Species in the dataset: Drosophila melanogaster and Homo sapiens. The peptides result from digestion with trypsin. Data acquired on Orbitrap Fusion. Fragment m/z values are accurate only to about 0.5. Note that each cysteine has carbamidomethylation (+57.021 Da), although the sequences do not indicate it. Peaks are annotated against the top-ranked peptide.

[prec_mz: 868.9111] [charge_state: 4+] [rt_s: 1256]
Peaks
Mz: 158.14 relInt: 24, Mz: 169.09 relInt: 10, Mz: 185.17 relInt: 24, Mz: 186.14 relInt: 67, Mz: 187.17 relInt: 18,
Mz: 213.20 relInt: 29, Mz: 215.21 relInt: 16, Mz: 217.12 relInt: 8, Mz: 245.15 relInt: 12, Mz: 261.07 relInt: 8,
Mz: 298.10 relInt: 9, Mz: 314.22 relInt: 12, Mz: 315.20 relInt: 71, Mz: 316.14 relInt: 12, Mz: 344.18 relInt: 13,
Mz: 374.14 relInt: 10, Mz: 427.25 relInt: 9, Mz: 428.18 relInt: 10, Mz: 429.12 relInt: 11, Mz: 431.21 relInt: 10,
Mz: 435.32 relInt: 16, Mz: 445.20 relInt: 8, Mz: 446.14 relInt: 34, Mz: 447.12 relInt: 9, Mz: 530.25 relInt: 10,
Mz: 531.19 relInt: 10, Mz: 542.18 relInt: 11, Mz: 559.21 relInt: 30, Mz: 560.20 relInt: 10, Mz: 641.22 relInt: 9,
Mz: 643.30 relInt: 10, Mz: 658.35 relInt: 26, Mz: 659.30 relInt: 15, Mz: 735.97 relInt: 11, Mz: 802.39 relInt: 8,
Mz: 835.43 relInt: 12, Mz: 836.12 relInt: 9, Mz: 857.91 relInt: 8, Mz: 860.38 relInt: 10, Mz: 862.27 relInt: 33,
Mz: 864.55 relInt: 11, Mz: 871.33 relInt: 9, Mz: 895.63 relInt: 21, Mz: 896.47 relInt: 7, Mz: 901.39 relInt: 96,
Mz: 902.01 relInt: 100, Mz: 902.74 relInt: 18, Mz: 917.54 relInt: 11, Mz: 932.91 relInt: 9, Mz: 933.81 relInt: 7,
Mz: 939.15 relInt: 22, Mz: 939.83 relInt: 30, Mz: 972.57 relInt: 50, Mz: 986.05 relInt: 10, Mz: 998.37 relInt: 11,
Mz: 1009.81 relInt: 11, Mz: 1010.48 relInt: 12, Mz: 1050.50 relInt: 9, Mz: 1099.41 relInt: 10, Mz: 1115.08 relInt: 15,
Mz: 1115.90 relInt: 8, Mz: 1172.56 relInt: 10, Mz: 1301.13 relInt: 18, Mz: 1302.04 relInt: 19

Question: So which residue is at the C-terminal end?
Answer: That is arginine (R).

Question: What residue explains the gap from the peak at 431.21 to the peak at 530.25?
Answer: The two peaks differ by 99.04; this matches valine (V), residue mass 99.07.

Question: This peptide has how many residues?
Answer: 30 residues.

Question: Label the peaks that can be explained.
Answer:
* 431.21 = y3
* 530.25 = y4
* 435.32 = y7 2+
* 735.97 = y13 2+
* 986.05 = y17 2+
* 1050.50 = y18 2+
* 1115.08 = y19 2+
* 1172.56 = y20 2+
* 835.43 = y21 3+
* 1301.13 = y22 2+
* 972.57 = y25 3+
* 186.14 = b2
* 315.20 = b3
* 446.14 = b4
* 559.21 = b5
* 658.35 = b6
* 169.09 = b2-NH3
* 298.10 = b3-NH3
* 428.18 = b4-H2O
* 158.14 = a2 or y1-NH3
* 643.30 = y5 or y11 2+
* 901.39 = b24 3+ or y23 3+
* 447.12 = b4 iso1
* 560.20 = b5 iso1
* 659.30 = b6 iso1

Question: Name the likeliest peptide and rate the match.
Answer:
#1 NAEMLVITPCDEENEKEGKGETEPEIVQQR	confident, 99%